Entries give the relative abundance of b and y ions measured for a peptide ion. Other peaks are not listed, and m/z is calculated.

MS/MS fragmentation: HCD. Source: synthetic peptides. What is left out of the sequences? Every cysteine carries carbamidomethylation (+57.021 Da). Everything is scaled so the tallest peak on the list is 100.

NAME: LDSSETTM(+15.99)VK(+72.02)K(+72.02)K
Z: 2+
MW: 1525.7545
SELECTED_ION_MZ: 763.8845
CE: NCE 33
(147.113, 37%) y1
(229.118, 93%) b2
(316.150, 15%) b3
(347.229, 71%) y2
(532.225, 5%) b5
(547.345, 100%) y3
(646.413, 41%) y4
(793.449, 40%) y5
(894.496, 70%) y6
(995.544, 88%) y7
(1124.587, 36%) y8
(1211.619, 27%) y9
(1298.651, 34%) y10
(1413.678, 17%) y11

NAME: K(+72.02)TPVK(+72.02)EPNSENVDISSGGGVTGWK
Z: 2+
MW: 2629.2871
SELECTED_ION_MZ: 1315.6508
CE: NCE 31
(147.113, 88%) y1
(302.171, 33%) b2
(333.192, 2%) y2
(390.214, 35%) y3
(399.224, 13%) b3
(491.261, 15%) y4
(498.292, 100%) b4
(647.351, 8%) y6
(698.408, 59%) b5
(704.373, 10%) y7
(761.394, 66%) y8
(827.451, 44%) b6
(848.425, 42%) b14++
(848.426, 42%) y9
(1048.542, 5%) y11
(1163.569, 11%) y12

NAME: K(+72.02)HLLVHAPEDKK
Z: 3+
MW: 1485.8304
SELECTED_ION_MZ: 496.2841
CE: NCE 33
(147.113, 36%) y1
(275.208, 53%) y2
(308.669, 17%) y5++
(338.182, 80%) b2
(390.235, 16%) y3
(400.742, 81%) b6++
(412.717, 15%) y7++
(436.261, 21%) b7++
(451.266, 35%) b3
(462.251, 4%) y8++
(519.277, 7%) y4
(564.350, 40%) b4
(575.335, 6%) y10++
(606.822, 21%) b10++
(616.330, 90%) y5
(643.864, 7%) y11++
(663.419, 100%) b5
(687.367, 43%) y6
(800.478, 14%) b6
(824.426, 9%) y7
(871.515, 19%) b7
(923.495, 4%) y8
(1036.579, 5%) y9

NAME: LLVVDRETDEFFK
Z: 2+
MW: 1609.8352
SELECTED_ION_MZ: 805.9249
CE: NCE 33
(147.113, 96%) y1
(227.175, 71%) b2
(294.181, 65%) y2
(326.244, 17%) b3
(441.250, 16%) y3
(536.259, 12%) y8++
(570.292, 25%) y4
(692.841, 5%) y11++
(749.383, 9%) y12++
(1041.557, 78%) b9
(1071.510, 12%) y8
(1170.600, 100%) b10
(1186.537, 10%) y9
(1285.606, 21%) y10
(1317.668, 66%) b11
(1384.674, 32%) y11
(1464.737, 36%) b12

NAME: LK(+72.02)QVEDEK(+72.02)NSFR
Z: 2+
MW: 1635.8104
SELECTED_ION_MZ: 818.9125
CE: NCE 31
(175.119, 47%) y1
(314.207, 100%) b2
(322.187, 1%) y2
(409.219, 12%) y3
(442.266, 34%) b3
(523.262, 14%) y4
(598.283, 3%) y9++
(658.322, 1%) b10++
(723.378, 12%) y5
(731.857, 5%) b11++
(762.370, 17%) y11++
(785.404, 3%) b6
(852.421, 19%) y6
(914.447, 4%) b7
(967.448, 18%) y7
(1096.491, 40%) y8
(1114.563, 1%) b8
(1195.559, 41%) y9
(1315.638, 3%) b10
(1323.618, 38%) y10

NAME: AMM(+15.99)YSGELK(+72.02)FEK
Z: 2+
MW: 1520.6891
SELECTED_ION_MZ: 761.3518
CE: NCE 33
(147.113, 20%) y1
(203.085, 36%) b2
(276.155, 12%) y2
(350.120, 41%) b3
(423.224, 47%) y3
(513.184, 2%) b4
(550.244, 4%) b9++
(600.216, 2%) b5
(623.340, 38%) y4
(736.424, 31%) y5
(786.280, 3%) b7
(865.467, 9%) y6
(922.488, 65%) y7
(1009.520, 100%) y8
(1172.583, 84%) y9
(1319.619, 15%) y10

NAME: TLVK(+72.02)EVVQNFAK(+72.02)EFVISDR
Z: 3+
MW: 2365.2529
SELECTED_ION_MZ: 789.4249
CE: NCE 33
(175.119, 40%) y1
(215.139, 31%) b2
(290.146, 8%) y2
(314.207, 8%) b3
(371.721, 1%) b6++
(377.178, 55%) y3
(421.255, 5%) b7++
(433.224, 1%) y7++
(485.284, 2%) b8++
(490.262, 63%) y4
(514.324, 15%) b4
(533.282, 7%) y8++
(542.306, 9%) b9++
(589.330, 49%) y5
(615.840, 3%) b10++
(643.366, 29%) b5
(699.357, 2%) y11++
(736.399, 88%) y6
(742.435, 46%) b6
(841.503, 25%) b7
(865.441, 100%) y7
(969.562, 9%) b8
(1065.557, 79%) y8
(1083.604, 15%) b9
(1136.595, 73%) y9
(1230.673, 15%) b10
(1283.663, 17%) y10
(1301.710, 8%) b11
(1397.706, 15%) y11
(1525.765, 3%) y12
(1624.833, 2%) y13

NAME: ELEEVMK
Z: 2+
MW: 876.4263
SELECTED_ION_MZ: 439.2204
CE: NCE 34
(147.113, 100%) y1
(243.134, 11%) b2
(278.153, 73%) y2
(372.177, 5%) b3
(377.222, 27%) y3
(506.264, 23%) y4
(600.288, 2%) b5
(635.307, 39%) y5

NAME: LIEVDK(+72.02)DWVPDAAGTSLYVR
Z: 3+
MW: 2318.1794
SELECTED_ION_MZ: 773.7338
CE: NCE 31
(175.119, 12%) y1
(227.175, 2%) b2
(274.187, 3%) y2
(319.187, 1%) y5++
(356.218, 1%) b3
(437.251, 2%) y3
(469.259, 1%) y9++
(550.335, 1%) y4
(575.299, 43%) y11++
(624.833, 4%) y12++
(634.332, 1%) b10++
(637.367, 7%) y5
(717.872, 1%) y13++
(727.364, 3%) b12++
(738.414, 3%) y6
(762.883, 1%) b13++
(791.393, 1%) b14++
(795.436, 18%) y7
(866.473, 15%) y8
(885.456, 4%) b7
(937.510, 14%) y9
(1023.507, 2%) b18++
(1052.537, 8%) y10
(1103.555, 2%) y19++
(1149.590, 100%) y11
(1170.604, 1%) b9
(1248.658, 5%) y12
(1267.657, 1%) b10
(1549.765, 1%) y14
(1581.780, 1%) b14

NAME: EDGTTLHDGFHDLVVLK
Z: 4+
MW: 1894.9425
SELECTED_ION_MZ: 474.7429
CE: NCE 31
(147.113, 100%) y1
(245.077, 3%) b2
(260.197, 39%) y2
(275.173, 2%) y7+++
(286.213, 1%) y5++
(302.098, 1%) b3
(343.203, 2%) y9+++
(359.265, 23%) y3
(412.255, 13%) y7++
(427.231, 45%) y11+++
(458.334, 20%) y4
(464.926, 20%) y12+++
(480.213, 1%) b13+++
(485.790, 1%) y8++
(498.609, 36%) y13+++
(504.194, 1%) b5
(513.235, 1%) b14+++
(514.300, 15%) y9++
(532.291, 10%) y14+++
(546.258, 1%) b15+++
(551.298, 20%) y15+++
(571.418, 11%) y5
(571.814, 25%) y10++
(589.641, 7%) y16+++
(640.343, 50%) y11++
(686.445, 26%) y6
(696.885, 20%) y12++
(719.815, 2%) b13++
(747.409, 16%) y13++
(769.350, 1%) b14++
(797.933, 1%) y14++
(823.504, 8%) y7
(826.444, 1%) y15++
(970.572, 1%) y8
(1027.594, 4%) y9
(1142.620, 6%) y10
(1279.679, 1%) y11

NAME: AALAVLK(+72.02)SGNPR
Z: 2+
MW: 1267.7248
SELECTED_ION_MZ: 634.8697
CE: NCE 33
(143.081, 8%) b2
(175.119, 11%) y1
(256.166, 50%) b3
(272.172, 20%) y2
(327.203, 38%) b4
(365.696, 2%) y6++
(386.215, 5%) y3
(422.238, 5%) y7++
(426.271, 16%) b5
(443.236, 16%) y4
(471.772, 2%) y8++
(530.268, 54%) y5
(539.355, 3%) b6
(730.384, 64%) y6
(739.471, 1%) b7
(843.468, 100%) y7
(942.537, 59%) y8
(1013.574, 42%) y9
(1126.658, 6%) y10

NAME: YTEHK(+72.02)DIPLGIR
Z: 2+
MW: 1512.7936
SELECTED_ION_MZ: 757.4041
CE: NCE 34
(175.119, 85%) y1
(265.118, 5%) b2
(288.203, 39%) y2
(345.224, 10%) y3
(531.220, 11%) b4
(555.361, 100%) y5
(560.827, 79%) y9++
(585.295, 6%) b9++
(668.445, 78%) y6
(675.872, 22%) y11++
(731.336, 13%) b5
(783.472, 81%) y7
(846.363, 38%) b6
(959.447, 23%) b7
(983.588, 95%) y8
(1056.500, 27%) b8
(1120.647, 30%) y9
(1249.690, 14%) y10

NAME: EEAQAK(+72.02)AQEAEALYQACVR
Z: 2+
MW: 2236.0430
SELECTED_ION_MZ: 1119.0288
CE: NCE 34
(175.119, 100%) y1
(259.092, 41%) b2
(274.187, 22%) y2
(330.130, 57%) b3
(458.188, 28%) b4
(529.225, 66%) b5
(729.341, 20%) b6
(800.378, 17%) b7
(928.437, 17%) b8

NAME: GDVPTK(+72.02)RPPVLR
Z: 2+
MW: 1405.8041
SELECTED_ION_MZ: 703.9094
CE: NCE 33
(173.056, 1%) b2
(175.119, 14%) y1
(272.124, 1%) b3
(288.203, 1%) y2
(369.177, 2%) b4
(369.243, 1%) y6++
(469.301, 1%) y7++
(484.324, 1%) y4
(519.825, 1%) y8++
(568.351, 6%) y9++
(581.377, 10%) y5
(617.885, 100%) y10++
(670.341, 1%) b6
(826.442, 4%) b7
(1135.695, 1%) y9
(1232.700, 4%) b11